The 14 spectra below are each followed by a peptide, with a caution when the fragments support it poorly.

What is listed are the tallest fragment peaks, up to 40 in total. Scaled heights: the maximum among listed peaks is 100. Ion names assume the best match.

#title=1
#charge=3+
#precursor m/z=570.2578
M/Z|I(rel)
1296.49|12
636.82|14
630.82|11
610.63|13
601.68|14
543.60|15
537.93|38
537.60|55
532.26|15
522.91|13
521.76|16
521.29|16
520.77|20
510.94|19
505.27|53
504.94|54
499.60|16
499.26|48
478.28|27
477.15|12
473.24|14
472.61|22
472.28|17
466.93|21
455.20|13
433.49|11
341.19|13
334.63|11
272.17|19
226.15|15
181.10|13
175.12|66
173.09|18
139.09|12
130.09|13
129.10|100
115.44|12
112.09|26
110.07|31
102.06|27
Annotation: none
Leading candidate: none found
Observed mass: 1707.752 Da

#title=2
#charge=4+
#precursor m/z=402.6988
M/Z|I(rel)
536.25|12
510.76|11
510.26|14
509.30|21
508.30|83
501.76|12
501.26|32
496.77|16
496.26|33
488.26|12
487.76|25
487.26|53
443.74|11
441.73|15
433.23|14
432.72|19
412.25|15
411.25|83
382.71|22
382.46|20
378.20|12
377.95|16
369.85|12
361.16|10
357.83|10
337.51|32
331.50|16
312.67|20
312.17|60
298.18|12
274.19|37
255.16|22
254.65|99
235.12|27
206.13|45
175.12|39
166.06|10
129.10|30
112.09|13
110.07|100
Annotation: none
Leading candidate: unassigned
Observed mass: 1606.766 Da

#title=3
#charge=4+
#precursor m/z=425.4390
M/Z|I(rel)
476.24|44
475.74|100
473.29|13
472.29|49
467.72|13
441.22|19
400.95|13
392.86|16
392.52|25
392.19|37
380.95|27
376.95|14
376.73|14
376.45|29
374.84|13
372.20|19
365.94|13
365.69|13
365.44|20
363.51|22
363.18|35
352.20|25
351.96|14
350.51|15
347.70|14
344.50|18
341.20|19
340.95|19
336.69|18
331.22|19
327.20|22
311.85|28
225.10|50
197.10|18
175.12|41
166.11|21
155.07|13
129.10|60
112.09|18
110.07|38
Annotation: none
Leading candidate: no confident match
Observed mass: 1697.727 Da

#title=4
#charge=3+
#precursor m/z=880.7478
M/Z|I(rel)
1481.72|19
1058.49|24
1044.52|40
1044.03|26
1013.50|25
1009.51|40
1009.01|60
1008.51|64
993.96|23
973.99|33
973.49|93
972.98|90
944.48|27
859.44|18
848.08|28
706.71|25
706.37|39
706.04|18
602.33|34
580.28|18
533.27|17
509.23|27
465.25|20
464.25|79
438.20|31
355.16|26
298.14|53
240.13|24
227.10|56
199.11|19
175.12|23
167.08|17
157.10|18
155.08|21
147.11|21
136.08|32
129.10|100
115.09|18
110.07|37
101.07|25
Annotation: none
Leading candidate: unidentified
Observed mass: 2639.222 Da

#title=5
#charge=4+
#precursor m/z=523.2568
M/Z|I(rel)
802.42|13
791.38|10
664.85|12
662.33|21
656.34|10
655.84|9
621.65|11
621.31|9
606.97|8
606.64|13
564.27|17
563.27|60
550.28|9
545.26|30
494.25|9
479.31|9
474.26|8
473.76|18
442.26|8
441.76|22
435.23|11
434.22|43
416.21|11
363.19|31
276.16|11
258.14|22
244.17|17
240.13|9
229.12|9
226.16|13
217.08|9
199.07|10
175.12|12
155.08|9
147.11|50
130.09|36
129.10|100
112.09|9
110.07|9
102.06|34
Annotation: none
Leading candidate: no confident match
Observed mass: 2088.998 Da

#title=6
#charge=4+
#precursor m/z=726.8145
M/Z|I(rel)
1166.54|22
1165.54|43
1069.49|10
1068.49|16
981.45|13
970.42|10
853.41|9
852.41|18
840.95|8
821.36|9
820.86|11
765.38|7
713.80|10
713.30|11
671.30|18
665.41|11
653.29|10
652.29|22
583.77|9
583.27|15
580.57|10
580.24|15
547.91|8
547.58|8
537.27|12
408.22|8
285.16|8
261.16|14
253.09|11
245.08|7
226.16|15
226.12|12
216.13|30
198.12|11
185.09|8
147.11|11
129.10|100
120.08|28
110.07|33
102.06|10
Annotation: none
Leading candidate: unidentified
Observed mass: 2903.229 Da

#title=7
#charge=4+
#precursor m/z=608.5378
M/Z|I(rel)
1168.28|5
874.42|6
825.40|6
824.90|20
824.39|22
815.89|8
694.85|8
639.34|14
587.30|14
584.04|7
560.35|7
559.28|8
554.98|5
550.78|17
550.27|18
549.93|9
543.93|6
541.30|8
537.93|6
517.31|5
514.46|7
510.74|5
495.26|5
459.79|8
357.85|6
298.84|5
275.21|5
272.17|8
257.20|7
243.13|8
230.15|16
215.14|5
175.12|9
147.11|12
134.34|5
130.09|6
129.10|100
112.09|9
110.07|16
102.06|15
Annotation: none
Leading candidate: no peptide assigned
Observed mass: 2430.122 Da

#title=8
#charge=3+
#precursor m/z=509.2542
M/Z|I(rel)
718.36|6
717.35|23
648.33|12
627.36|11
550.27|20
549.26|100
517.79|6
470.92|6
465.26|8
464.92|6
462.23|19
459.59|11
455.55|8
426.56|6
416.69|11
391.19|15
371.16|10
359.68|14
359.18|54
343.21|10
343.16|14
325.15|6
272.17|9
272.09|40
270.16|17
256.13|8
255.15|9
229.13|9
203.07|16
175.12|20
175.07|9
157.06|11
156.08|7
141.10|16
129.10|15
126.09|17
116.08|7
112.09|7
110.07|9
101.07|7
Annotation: none
Leading candidate: unknown
Observed mass: 1524.741 Da

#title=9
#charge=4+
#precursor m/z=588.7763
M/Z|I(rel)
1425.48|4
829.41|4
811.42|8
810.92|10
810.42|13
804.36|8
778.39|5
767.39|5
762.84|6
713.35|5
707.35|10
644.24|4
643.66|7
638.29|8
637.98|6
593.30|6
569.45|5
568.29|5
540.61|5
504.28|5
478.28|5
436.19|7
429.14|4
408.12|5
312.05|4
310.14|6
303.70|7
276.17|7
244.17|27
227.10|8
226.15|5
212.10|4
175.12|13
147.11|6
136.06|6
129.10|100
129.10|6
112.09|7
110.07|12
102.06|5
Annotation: none
Leading candidate: unknown
Observed mass: 2351.076 Da

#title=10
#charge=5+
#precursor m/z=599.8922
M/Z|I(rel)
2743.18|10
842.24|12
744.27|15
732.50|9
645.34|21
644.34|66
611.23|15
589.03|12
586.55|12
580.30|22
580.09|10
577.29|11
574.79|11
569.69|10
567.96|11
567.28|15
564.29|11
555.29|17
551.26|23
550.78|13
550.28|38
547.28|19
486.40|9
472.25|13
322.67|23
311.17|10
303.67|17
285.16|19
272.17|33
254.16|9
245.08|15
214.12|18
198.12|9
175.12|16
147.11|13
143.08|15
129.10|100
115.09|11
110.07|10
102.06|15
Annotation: none
Leading candidate: none found
Observed mass: 2994.425 Da

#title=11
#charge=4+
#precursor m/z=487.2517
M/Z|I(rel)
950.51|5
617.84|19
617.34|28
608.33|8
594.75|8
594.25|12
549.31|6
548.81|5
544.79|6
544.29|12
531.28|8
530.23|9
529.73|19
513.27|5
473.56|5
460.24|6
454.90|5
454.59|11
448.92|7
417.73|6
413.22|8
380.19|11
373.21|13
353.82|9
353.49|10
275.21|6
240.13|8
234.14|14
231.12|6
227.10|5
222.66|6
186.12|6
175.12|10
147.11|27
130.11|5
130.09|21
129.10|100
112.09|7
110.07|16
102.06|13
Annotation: none
Leading candidate: none found
Observed mass: 1944.978 Da

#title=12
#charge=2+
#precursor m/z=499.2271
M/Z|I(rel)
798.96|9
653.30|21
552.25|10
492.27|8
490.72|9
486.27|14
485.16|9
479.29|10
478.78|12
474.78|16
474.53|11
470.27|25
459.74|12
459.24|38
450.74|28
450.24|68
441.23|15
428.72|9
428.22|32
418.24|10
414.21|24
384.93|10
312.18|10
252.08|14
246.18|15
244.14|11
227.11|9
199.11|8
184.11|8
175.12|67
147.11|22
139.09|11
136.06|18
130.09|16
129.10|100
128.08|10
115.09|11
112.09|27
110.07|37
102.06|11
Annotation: y1 at 175.12, y3 at 470.27, y7(2+) at 414.21, b5 at 441.23, y2-98 at 244.14, y4-98 at 459.24, prec-98(2+) at 450.24
Leading candidate: GLQAASQS(ph)R
Conf.: about even
Could also be: GLQAAS(ph)QSR - less likely
Observed mass: 996.440 Da

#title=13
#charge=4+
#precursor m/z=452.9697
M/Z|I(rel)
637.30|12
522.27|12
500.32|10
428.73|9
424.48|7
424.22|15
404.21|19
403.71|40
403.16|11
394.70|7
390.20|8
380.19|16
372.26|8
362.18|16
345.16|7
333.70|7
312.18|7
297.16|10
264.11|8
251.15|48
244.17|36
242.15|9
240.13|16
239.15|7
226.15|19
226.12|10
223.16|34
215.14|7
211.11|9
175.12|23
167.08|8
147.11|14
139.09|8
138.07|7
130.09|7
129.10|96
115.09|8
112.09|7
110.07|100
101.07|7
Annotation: none
Leading candidate: none found
Observed mass: 1807.850 Da

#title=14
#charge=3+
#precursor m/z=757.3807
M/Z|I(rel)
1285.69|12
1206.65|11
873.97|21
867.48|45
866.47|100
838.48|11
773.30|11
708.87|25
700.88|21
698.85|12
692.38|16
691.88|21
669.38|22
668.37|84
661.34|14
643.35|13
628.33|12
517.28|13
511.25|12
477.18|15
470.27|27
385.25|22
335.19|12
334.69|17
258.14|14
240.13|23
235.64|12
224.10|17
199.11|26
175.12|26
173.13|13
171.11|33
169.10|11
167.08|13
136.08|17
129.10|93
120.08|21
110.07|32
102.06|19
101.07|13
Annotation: none
Leading candidate: no reliable match
Observed mass: 2269.120 Da

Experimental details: The sample originates from Homo sapiens. Instrument | Q Exactive HF. MS2 resolution: low (0.5 m/z tolerance).